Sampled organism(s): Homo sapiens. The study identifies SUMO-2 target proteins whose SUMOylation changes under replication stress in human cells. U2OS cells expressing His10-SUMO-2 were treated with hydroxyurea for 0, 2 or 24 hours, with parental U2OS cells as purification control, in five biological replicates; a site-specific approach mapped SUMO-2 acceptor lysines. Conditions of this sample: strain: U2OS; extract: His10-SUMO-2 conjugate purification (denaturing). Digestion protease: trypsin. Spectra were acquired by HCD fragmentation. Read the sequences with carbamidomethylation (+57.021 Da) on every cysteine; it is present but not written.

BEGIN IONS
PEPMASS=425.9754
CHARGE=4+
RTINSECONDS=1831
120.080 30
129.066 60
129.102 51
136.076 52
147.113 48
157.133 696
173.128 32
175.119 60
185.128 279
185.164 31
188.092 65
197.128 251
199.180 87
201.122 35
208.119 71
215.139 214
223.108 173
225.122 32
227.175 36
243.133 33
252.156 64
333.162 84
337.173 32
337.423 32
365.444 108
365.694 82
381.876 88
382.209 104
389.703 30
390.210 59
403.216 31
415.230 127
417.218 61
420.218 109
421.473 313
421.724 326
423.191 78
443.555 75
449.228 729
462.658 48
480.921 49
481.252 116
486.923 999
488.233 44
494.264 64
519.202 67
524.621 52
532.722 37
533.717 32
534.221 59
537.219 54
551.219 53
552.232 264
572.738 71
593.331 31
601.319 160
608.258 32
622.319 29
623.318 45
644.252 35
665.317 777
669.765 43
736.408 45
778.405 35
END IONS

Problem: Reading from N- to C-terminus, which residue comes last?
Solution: R, arginine.

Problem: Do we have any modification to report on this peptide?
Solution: No.

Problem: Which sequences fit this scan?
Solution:
- EILSDRHAFETARR [high, 99%]

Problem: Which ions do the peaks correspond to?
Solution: Imm-F = 120.08 | y1 = 175.12 | a2 = 215.14 | b2-H2O = 225.12 | b2 = 243.13 | y4(2+) = 252.16 | y11(4+) = 337.17 | y11(4+) iso1 = 337.42 | y12(4+) = 365.44 | y12(4+) iso1 = 365.69 | y9(3+) = 381.88 | y9(3+) iso1 = 382.21 | y6(2+) = 390.21 | b7-H2O(2+) = 417.22 | y10(3+) = 420.22 | prec-H2O(4+) = 421.47 | prec-NH3(4+) = 421.72 | y11(3+) = 449.23 | y12(3+) = 486.92 | y8(2+) = 494.26 | y13(3+) = 524.62